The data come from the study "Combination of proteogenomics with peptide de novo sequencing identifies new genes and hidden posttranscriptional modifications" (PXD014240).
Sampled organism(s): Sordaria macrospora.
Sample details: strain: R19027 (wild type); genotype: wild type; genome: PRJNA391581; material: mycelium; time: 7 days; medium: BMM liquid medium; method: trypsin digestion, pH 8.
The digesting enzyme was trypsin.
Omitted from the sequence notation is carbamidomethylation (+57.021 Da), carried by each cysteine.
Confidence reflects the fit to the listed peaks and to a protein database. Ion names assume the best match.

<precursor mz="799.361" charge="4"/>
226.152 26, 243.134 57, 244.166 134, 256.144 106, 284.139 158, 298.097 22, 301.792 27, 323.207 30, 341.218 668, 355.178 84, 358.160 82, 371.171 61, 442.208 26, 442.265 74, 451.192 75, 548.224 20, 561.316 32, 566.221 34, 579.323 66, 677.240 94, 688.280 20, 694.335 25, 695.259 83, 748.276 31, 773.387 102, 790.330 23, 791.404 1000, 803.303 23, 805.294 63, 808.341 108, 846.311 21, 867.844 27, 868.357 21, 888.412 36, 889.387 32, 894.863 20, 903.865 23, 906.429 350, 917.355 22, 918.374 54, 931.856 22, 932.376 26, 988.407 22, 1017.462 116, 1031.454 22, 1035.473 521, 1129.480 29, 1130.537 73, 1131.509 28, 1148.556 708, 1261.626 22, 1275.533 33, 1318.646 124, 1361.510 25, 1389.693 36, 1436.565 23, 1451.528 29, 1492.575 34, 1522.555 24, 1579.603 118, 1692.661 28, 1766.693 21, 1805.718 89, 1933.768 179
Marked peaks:
244.166: y2 +PK
341.218: y3 +P
442.265: y4 +T
579.323: y5 +H
791.404: y7 +PD
906.429: y8 +D
1035.473: y9 +E
1148.556: y10 +L
1261.626: y11 +I
1318.646: y12 +G
1389.693: y13 +A
355.178: b3 +APW
442.208: b4 +S
688.280: b6 +MD
803.303: b7 +D
917.355: b8 +N
1129.480: b10 +LV
1805.718: b15
1933.768: b17 +AG
323.207: y3-H2O
561.316: y5-H2O
773.387: y7-H2O
888.412: y8-H2O
1017.462: y9-H2O
1130.537: y10-H2O
894.863: b15-NH3++
243.134: LE internal
256.144: PW-CO internal
284.139: PW internal
298.097: HC internal
358.160: LED internal
371.171: PWS internal
451.192: PDHT internal
Plausible peptides: {"APWSMDDNLVHCSYEAGILEDPDHTPPK": "99%"}
Modifications: only the fixed ones
Molecular formula: C139H204N36O47S2
Calculated monoisotopic mass: 3193.4121 Da
Matched intensity: 82%
Protein match: Argininosuccinate synthase (SMACR_05724, A0A8S9A3T6)
Protein positions: 182-209
Taxon: Sordaria macrospora
Precursor neutral mass: 3193.415 Da
Residues whose order the peaks leave open: A1-W3, M5-D6, L9-V10, H11-E15, P22-D23, P27-K28